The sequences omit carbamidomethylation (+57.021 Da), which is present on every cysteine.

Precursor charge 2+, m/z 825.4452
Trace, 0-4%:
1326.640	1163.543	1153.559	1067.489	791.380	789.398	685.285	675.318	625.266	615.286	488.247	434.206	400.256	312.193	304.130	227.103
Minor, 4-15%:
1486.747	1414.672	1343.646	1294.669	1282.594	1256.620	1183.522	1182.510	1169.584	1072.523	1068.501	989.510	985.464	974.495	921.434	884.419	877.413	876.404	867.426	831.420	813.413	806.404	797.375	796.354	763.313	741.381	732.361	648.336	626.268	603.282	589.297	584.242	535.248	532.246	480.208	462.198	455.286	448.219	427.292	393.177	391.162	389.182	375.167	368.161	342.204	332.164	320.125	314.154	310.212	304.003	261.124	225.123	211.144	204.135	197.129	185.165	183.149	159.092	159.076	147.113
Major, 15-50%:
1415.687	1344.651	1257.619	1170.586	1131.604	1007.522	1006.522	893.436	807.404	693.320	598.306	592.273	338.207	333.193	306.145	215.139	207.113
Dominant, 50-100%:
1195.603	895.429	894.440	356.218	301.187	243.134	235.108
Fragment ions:
mz,ion
147.113,y1 +K
204.135,y2 +G
301.187,y3 +P
400.256,y4 +V
884.419,y8
985.464,y9 +T
1195.603,y11 +PL
598.306,y11++
1294.669,y12 +V
243.134,b2 +EL
356.218,b3 +L
455.286,b4 +V
693.320,y6-NH3
1131.604,y11-CH4SO
589.297,y11-H2O++
225.123,b2-H2O
338.207,b3-H2O
215.139,a2
427.292,a4
310.212,internal LVP
312.193,internal PLT
Candidates:
1. ELLVPLTSSM[Oxidation]YVPGK, probability 99%
Modified residues: oxidation on M10
Calculated monoisotopic mass: 1648.8746 Da
Error: +0.8 ppm
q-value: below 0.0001
Source protein: Prefoldin subunit 5 (PFDN5, Q8HYI9)
Location: 61-75
Taxon: Bos taurus
Precursor neutral mass: 1648.876 Da
Stretches of unproven order: E1-L2, P5-L6, S8-Y11
Probably mixed in: FGYVDFESAEDLEK (2+), giving b3 368.161, y7 791.380, y9 1067.489, y10 1182.510

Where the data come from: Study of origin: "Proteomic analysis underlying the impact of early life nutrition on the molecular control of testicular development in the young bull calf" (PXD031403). The sample was sourced from Bos taurus. Experimental condition: material: testes parenchyma. Enzymatic digestion was performed using trypsin. Instrument and fragmentation method: Q Exactive, HCD.